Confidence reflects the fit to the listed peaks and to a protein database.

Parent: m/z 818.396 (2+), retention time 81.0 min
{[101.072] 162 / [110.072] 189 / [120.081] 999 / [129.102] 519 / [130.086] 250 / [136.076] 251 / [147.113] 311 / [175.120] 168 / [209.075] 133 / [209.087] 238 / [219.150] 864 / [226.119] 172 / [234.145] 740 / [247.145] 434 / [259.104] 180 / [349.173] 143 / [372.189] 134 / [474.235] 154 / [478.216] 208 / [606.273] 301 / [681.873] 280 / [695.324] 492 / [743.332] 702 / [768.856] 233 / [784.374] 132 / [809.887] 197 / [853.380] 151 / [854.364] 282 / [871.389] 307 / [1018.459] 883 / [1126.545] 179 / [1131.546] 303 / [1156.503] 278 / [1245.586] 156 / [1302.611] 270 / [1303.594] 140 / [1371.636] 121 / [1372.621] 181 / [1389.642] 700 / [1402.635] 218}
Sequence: VFSGNLFQHQEDSK
Estimated confidence: 99%
Mods: none
Theoretical neutral mass: 1634.7689 Da
Matched intensity: 83%
Bonds covered: 13 of 13
Protein match: Protein Niban 2 (NIBAN2, Q96TA1)
Position in protein: 70-83
Taxon: Homo sapiens
Neutral mass: 1634.777 Da
Order taken from the database: none
Ion assignments: F immonium = 120.081, y8 = 1018.459, a2 = 219.150, y2 = 234.145, y6 = 743.332, y12 = 1389.642, y1-H2O = 129.102, y12^2 = 695.324, b2 = 247.145, y1 = 147.113, y7 = 871.389, y9 = 1131.546, y5 = 606.273, y7-NH3 = 854.364, y11 = 1302.611, y1-NH3 = 130.086, y13^2 = 768.856, b12 = 1402.635, y4 = 478.216, p-NH3^2 = 809.887, H immonium = 110.072, y12-NH3 = 1372.621, int(SGN) = 259.104, Q immonium = 101.072, y10 = 1245.586, y7-H2O = 853.380, y3 = 349.173, int(SGNL) = 372.189, y12-H2O = 1371.636

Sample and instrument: The sample derives from Homo sapiens. Conditions of this sample: material: stimulated saliva; extract: LysC and trypsin digest; method: nano-LC C18 reversed phase, Q Exactive HF, top12 DDA HCD. Fragmentation was done with HCD.